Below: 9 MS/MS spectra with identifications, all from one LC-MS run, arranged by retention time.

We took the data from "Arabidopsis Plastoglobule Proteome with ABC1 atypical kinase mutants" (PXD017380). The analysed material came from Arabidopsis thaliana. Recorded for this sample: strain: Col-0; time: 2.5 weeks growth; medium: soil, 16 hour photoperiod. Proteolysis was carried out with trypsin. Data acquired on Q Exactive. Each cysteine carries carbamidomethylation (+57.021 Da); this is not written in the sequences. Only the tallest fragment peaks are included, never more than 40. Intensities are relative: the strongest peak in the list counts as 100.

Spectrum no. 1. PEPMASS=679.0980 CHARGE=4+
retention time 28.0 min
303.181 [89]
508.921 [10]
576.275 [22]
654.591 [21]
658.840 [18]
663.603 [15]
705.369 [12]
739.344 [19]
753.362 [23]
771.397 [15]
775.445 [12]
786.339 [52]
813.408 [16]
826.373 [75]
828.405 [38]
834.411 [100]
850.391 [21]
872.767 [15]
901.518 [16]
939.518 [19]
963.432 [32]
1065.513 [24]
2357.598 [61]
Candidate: VLDQKFGIIKGTM[+15.9949]TTTHSYTGDQR (prob. 90%)
Explained intensity: 62%; Neutral mass: 2712.363 Da; Order not fixed by the main ion series: V1-L2, D3-K5, F6-I8, G11-T16, T20-D22, Q23-R24
Peaks accounted for: 303.181 y2, 576.275 y5, 739.344 y6, 786.339 y14²⁺, 826.373 y7, 834.411 y22³⁺, 850.391 y15²⁺, 901.518 b8, 963.432 y8, 1065.513 y19²⁺

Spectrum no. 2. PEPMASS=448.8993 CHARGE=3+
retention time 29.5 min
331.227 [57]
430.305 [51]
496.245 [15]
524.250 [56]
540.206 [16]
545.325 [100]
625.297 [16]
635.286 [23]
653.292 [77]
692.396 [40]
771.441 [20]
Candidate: IHSGEEFDVALK (prob. 90%)
Explained intensity: 77%; Organism: Arabidopsis thaliana; Neutral mass: 1343.676 Da; Order not fixed by the main ion series: I1-E5, V9-K12
Peaks accounted for: 430.305 y4, 524.250 b5, 545.325 y5, 625.297 a6, 635.286 b6-H2O, 653.292 b6, 692.396 y6

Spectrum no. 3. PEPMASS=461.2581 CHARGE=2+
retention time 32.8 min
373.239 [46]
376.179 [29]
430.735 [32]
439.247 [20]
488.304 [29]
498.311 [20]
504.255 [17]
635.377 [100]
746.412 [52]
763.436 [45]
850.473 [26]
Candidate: ASQFDLLK (prob. 99%)
Explained intensity: 61%; Neutral mass: 920.502 Da; Order not fixed by the main ion series: D5-K8
Peaks accounted for: 488.304 y4, 635.377 y5, 746.412 y6-NH3, 763.436 y6, 850.473 y7

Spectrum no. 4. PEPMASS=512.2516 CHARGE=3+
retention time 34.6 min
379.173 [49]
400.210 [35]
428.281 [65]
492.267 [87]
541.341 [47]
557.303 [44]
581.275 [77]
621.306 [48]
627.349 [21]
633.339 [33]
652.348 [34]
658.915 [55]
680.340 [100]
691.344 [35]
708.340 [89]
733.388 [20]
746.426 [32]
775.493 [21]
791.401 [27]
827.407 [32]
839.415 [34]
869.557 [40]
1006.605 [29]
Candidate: GGSLHEVFSELM[+15.9949]GR (prob. 90%)
Explained intensity: 53%; Neutral mass: 1533.733 Da; Order not fixed by the main ion series: G1-E6, M12-R14
Peaks accounted for: 379.173 y3, 492.267 y4, 557.303 y5-CH4SO, 581.275 b6, 621.306 y5, 652.348 a7, 680.340 b7, 708.340 y6, 827.407 b8

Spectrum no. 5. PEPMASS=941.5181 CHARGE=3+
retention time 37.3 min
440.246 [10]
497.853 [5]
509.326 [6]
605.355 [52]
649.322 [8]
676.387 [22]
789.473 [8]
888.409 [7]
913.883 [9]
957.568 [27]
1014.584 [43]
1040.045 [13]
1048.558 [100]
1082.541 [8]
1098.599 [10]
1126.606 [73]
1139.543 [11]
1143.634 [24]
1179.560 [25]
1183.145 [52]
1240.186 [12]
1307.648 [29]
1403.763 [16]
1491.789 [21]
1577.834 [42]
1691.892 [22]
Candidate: ATTALLGVPLGHNSSFLEGPALAPPHVR (prob. 90%)
Explained intensity: 77%; Neutral mass: 2821.532 Da; Order not fixed by the main ion series: A1-L5, G7-V8, P9-H12, F16-L17, P20-A21, P24-R28
Peaks accounted for: 440.246 b5-H2O, 605.355 y5, 676.387 y6, 789.473 y7, 957.568 y9, 1014.584 y10, 1040.045 y20-NH3²⁺, 1048.558 y20²⁺, 1126.606 y22²⁺, 1143.634 y11, 1183.145 y23²⁺, 1403.763 y13, 1577.834 y15, 1691.892 y16

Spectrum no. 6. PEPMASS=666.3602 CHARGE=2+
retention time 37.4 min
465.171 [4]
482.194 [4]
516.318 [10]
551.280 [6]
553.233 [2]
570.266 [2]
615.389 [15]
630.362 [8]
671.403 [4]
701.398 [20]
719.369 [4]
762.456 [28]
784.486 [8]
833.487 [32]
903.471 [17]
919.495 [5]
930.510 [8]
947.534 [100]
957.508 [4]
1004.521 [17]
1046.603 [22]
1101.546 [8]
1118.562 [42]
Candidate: GNNVNAFVLDLR (prob. 99%)
Explained intensity: 60%; Neutral mass: 1330.706 Da; Order not fixed by the main ion series: G1-N3, L9-R12
Peaks accounted for: 482.194 b5-NH3, 516.318 y4, 553.233 b6-NH3, 570.266 b6, 615.389 y5, 762.456 y6, 833.487 y7, 930.510 y8-NH3, 947.534 y8, 1046.603 y9

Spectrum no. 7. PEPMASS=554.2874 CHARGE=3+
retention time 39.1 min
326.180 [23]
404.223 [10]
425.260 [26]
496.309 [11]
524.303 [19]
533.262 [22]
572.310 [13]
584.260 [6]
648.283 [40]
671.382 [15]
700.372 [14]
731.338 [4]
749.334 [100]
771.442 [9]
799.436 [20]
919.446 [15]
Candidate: VPIDVFAGITDEDAAK (prob. 90%)
Explained intensity: 73%; Neutral mass: 1659.840 Da; Order not fixed by the main ion series: V1-V5, E12-K16
Peaks accounted for: 524.303 b5, 533.262 y5, 572.310 PIDVF internal, 648.283 y6, 671.382 b6, 749.334 y7, 771.442 a8, 799.436 b8, 919.446 y9

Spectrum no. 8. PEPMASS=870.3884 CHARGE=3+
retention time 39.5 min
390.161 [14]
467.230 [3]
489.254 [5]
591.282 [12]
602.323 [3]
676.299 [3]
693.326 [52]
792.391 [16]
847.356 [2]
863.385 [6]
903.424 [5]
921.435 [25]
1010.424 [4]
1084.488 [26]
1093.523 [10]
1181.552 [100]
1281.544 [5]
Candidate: YVGGIEEDM[+15.9949]VDGFPYEVPEEYR (prob. 90%)
Explained intensity: 88%; Neutral mass: 2608.143 Da; Order not fixed by the main ion series: Y1-D8, V10-G12, P18-E19, E20-R22
Peaks accounted for: 467.230 y3, 591.282 y9²⁺, 676.299 y5-NH3, 693.326 y5, 792.391 y6, 863.385 b8, 903.424 y7-H2O, 921.435 y7, 1010.424 b9, 1084.488 y8, 1181.552 y9, 1281.544 b12

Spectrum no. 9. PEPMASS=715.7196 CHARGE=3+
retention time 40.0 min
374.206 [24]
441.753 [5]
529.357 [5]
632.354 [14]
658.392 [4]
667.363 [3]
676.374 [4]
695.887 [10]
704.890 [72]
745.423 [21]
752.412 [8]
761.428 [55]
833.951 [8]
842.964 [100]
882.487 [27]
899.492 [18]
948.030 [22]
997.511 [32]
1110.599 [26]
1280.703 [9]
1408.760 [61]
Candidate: SYPIYIGAGLLDHSELLQR (prob. 99%)
Explained intensity: 94%; Neutral mass: 2144.137 Da; Order not fixed by the main ion series: S1-Y2, G9-L10, E15-R19
Peaks accounted for: 632.354 y17³⁺, 658.392 y5, 667.363 y12-H2O²⁺, 676.374 y12²⁺, 695.887 y13-H2O²⁺, 704.890 y13²⁺, 745.423 y6, 752.412 y14-H2O²⁺, 761.428 y14²⁺, 833.951 y15-H2O²⁺, 842.964 y15²⁺, 882.487 y7, 899.492 y16²⁺, 948.030 y17²⁺, 997.511 y8, 1110.599 y9, 1280.703 y11, 1408.760 y13